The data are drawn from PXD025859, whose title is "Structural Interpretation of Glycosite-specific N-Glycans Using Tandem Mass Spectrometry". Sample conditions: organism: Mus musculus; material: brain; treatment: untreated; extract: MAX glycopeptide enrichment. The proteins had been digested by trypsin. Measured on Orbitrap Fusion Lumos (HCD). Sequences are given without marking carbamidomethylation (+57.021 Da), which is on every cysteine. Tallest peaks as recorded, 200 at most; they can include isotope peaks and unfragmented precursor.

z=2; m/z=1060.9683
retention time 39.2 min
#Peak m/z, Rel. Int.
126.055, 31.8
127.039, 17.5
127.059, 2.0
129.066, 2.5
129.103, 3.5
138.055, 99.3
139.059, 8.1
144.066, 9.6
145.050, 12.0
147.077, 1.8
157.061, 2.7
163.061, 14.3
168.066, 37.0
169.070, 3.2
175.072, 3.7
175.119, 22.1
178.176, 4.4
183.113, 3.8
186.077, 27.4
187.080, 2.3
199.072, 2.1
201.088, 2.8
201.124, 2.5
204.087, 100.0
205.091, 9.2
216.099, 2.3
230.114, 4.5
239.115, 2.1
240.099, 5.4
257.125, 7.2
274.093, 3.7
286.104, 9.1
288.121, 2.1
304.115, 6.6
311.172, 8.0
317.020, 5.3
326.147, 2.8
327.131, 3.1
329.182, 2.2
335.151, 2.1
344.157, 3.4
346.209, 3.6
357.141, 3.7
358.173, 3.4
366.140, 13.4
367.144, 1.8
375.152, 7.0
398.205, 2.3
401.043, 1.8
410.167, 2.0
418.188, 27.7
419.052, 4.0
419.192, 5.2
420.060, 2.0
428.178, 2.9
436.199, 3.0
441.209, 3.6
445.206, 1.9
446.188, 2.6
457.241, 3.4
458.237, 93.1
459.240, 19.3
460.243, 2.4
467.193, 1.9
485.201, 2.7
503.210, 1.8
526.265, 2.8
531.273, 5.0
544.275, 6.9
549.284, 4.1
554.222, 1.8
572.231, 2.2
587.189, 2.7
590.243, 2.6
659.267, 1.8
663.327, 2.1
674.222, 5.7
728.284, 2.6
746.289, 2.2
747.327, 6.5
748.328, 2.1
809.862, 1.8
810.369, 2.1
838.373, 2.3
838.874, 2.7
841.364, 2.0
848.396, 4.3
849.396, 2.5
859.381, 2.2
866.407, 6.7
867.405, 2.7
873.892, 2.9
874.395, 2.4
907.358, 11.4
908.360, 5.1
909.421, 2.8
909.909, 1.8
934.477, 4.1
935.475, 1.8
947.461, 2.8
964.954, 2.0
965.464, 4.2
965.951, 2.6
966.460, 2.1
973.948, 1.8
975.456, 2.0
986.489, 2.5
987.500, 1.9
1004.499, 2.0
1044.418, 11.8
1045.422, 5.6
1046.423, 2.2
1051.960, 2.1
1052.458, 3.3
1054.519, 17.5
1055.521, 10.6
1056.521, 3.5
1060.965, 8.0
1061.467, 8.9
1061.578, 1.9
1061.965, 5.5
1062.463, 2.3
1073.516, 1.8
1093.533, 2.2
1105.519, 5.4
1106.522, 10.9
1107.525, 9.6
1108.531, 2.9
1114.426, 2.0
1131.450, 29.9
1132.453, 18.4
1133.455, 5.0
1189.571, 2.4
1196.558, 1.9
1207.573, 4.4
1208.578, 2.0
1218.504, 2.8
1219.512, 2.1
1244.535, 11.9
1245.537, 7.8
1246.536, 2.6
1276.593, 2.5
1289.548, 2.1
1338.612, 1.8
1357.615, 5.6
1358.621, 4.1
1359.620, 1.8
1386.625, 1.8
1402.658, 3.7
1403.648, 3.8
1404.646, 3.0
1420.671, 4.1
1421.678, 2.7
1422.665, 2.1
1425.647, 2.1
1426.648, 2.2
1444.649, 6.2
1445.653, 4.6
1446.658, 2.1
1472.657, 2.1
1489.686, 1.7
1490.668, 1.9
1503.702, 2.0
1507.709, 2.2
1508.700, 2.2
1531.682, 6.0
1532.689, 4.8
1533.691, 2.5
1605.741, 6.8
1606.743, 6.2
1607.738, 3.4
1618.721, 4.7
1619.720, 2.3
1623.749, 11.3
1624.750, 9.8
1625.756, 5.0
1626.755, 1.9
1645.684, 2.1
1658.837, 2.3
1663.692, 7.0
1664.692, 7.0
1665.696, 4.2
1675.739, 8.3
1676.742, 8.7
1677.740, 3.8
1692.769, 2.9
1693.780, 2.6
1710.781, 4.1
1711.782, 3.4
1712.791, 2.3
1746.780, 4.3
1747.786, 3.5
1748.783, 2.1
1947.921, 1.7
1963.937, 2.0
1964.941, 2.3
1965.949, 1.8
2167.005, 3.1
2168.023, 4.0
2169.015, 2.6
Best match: SSEAAGSSSLISHCSSDPADR, secure, 99%
Monoisotopic mass: 2119.9076 Da
Matched intensity: 37%
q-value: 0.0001
Protein: TBC1 domain family member 24 (Tbc1d24, Q3UUG6)
Protein positions: 460-480
Neutral mass: 2119.922 Da
Peak annotations: 147.077 a2; 157.061 b2-H2O; 175.072 b2; 175.119 y1; 216.099 int(AGS); 286.104 b3-H2O; 288.121 int(SEA); 304.115 b3; 344.157 y3-NH3; 357.141 b4-H2O; 375.152 b4; 428.178 b5-H2O; 441.209 y4-NH3; 446.188 b5; 458.237 y4; 459.240 y4 isotope; 460.243 y4 2nd isotope; 485.201 b6-H2O; 503.210 b6; 572.231 b7-H2O; 590.243 b7; 659.267 b8-H2O; 747.327 y7; 748.328 y7 isotope; 809.862 y15(2+); 810.369 y15(2+) isotope; 838.373 y16(2+); 838.874 y16(2+) isotope; 859.381 b10-H2O; 873.892 y17(2+); 874.395 y17(2+) isotope; 907.358 y8; 908.360 y8 isotope; 1044.418 y9; 1045.422 y9 isotope; 1046.423 y9 2nd isotope; 1051.960 precursor-H2O(2+); 1052.458 precursor-NH3(2+); 1060.965 precursor(2+); 1061.467 precursor(2+) isotope; 1061.965 precursor(2+) 2nd isotope; 1062.463 precursor(2+) 3rd isotope; 1114.426 y10-NH3; 1131.450 y10; 1132.453 y10 isotope; 1133.455 y10 2nd isotope; 1196.558 b13-H2O; 1244.535 y11; 1245.537 y11 isotope; 1246.536 y11 2nd isotope; 1357.615 y12; 1358.621 y12 isotope; 1359.620 y12 2nd isotope; 1426.648 y13-H2O; 1444.649 y13; 1445.653 y13 isotope; 1446.658 y13 2nd isotope; 1531.682 y14; 1532.689 y14 isotope; 1533.691 y14 2nd isotope; 1618.721 y15; 1619.720 y15 isotope; 1645.684 b17-H2O; 1663.692 b17; 1664.692 b17 isotope; 1665.696 b17 2nd isotope; 1675.739 y16; 1676.742 y16 isotope; 1677.740 y16 2nd isotope; 1746.780 y17; 1747.786 y17 isotope; 1748.783 y17 2nd isotope